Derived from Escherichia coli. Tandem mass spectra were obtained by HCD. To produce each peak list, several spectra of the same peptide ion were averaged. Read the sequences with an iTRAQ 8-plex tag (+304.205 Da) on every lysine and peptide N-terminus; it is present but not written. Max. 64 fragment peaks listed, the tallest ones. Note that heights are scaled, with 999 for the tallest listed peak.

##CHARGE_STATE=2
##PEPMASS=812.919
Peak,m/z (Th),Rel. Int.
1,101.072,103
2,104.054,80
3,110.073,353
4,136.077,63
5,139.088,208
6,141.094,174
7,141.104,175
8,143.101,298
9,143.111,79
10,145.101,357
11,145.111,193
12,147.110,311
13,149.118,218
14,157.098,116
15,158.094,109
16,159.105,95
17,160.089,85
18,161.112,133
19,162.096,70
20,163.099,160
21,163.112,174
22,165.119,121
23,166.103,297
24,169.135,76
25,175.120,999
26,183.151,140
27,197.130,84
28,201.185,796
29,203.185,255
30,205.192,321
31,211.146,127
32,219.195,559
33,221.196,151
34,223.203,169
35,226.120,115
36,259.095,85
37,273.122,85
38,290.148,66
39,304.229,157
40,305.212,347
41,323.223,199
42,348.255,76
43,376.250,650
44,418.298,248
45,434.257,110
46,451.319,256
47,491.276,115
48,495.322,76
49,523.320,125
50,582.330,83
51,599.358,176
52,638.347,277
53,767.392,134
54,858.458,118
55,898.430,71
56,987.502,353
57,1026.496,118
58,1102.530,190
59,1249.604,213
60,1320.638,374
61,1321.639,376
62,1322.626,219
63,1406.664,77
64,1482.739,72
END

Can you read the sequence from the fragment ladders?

Precursor neutral mass is 1623.823 Da (m/z 812.919, charge state 2+).

The y series is read from the C-terminus and starts from water plus a proton (19.018):
y1 175.120: +156.102 = R
y2 290.148: +115.028 = D
y 599.358: +309.210 = unidentified residues
y 858.458: +259.100 = possibly C + R, or M + Q
y 987.502: +129.044 = E
y 1102.530: +115.028 = tentatively D
y 1249.604: +147.074 = F
Spacing between the final y ion and MH+: 375.23 = A with the terminal +304.21

The b ladder begins at 1.007 (a proton) and is read from the N-terminus:
b1 376.250: +375.243 = A with the terminal +304.21
b2 523.320: +147.070 = F
b3 638.347: +115.027 = tentatively D
b4 767.392: +129.045 = E
b5 898.430: +131.038 = M
b6 1026.496: +128.066 = Q

Result: AF<115.027>EMQ<309.210>DR, incomplete where a mass is shown.

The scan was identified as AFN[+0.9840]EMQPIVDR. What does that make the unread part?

Gap 115.027 -> N[+0.9840] (115.027)
Gap 309.210 -> PIV (309.205)
The peptide's calculated mass is 1623.823 Da.

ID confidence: almost certain
Interpreted peaks: y1 = 175.12; y2 = 290.15; y5 = 599.36; y7 = 858.46; y8 = 987.50; y9 = 1102.53; y10 = 1249.60; b1 = 376.25; b2 = 523.32; b3 = 638.35; b4 = 767.39; b5 = 898.43; b6 = 1026.50; y1-NH3 = 158.09; y2-NH3 = 273.12; y5-NH3 = 582.33; a1 = 348.26; a2 = 495.32; Q immonium = 101.07; M immonium = 104.05; cleaved tag = 305.21